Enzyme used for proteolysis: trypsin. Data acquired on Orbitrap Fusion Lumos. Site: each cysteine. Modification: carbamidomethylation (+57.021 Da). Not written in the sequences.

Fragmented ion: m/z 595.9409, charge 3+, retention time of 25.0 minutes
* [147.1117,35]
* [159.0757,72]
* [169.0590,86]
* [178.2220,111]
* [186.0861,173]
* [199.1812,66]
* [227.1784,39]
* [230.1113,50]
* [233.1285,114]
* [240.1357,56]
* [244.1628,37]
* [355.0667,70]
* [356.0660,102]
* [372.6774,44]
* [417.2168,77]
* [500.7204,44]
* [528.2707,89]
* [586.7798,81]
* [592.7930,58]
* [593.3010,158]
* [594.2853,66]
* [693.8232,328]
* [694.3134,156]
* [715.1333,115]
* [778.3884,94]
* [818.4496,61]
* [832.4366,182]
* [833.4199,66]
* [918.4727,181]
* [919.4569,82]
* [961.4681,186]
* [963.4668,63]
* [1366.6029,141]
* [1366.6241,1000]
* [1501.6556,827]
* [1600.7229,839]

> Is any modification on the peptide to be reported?
Negative.

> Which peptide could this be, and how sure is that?
ANVDSDEHGQLAECLK, 99%

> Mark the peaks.
- y1, 147.1117
- b2-NH3, 169.0590
- b2, 186.0861
- y9^2, 528.2707
- y10^2, 592.7930
- y12^2, 693.8232
- y8, 918.4727
- b13, 1366.6029
- y13, 1501.6556
- y14, 1600.7229